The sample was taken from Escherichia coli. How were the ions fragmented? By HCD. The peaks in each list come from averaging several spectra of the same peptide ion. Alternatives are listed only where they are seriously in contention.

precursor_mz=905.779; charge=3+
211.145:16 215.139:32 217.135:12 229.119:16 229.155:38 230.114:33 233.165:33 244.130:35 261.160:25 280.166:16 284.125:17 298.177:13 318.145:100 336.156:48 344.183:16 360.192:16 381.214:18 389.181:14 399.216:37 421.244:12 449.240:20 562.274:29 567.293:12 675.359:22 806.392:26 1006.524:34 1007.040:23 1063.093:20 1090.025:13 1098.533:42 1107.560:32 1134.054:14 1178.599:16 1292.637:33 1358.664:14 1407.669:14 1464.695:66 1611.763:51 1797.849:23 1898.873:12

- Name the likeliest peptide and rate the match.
  #1 STFIAPSLTWFGDNATVTMLYSHR | 0.99

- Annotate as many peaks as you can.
  399.216 [y3], 562.274 [y4], 675.359 [y5], 806.392 [y6], 1006.524 [y8], 1107.560 [y9], 1178.599 [y10], 1292.637 [y11], 1407.669 [y12], 1464.695 [y13], 1611.763 [y14], 1797.849 [y15], 1898.873 [y16], 1098.533 [y19 2+], 1134.054 [y20 2+], 336.156 [b3], 449.240 [b4], 1090.025 [y19-NH3 2+], 318.145 [b3-H2O], 421.244 [a4], 215.139 [internal LT], 233.165 [internal FI-CO], 261.160 [internal FI], 280.166 [internal PSL-H2O], 298.177 [internal PSL]

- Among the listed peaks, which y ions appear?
  y3, y4, y5, y6, y8, y9, y10, y11, y12, y13, y14, y15, y16, y19 and y20.

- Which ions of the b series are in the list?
  b3 and b4.

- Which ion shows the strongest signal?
  m/z 318.145: b3-H2O, the first 3 residues (STF), charge 1+ after loss of water.